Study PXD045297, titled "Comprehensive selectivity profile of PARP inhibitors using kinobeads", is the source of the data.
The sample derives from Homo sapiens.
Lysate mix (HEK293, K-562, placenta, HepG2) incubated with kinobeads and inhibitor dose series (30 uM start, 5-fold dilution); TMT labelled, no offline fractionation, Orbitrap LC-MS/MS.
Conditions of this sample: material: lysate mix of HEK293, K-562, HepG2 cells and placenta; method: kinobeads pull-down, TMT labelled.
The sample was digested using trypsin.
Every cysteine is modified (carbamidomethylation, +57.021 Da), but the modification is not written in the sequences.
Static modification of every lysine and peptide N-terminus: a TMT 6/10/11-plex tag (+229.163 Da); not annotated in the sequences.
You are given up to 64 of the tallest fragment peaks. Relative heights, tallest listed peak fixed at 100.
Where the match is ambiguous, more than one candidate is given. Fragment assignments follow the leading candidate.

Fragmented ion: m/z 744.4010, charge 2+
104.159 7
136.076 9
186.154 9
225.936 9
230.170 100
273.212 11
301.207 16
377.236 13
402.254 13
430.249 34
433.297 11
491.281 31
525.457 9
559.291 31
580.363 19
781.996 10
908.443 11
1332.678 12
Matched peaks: [(433.297, "y2 +GK"), (580.363, "y3 +F"), (301.207, "b1 +A"), (430.249, "b2 +E"), (559.291, "b3 +E"), (273.212, "a1"), (402.254, "a2"), (136.076, "immonium Y"), (230.170, "tag ion")]
Best candidate: AEEWYFGK, very strong
PTMs: only the fixed ones
Elemental formula: C66[13C]8H104N12[15N]2O18
Precursor error: +0.8 ppm
Cleavages seen: 5 of 7
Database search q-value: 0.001
Measured neutral mass: 1486.787 Da
Residues whose order the peaks leave open: W4-Y5, G7-K8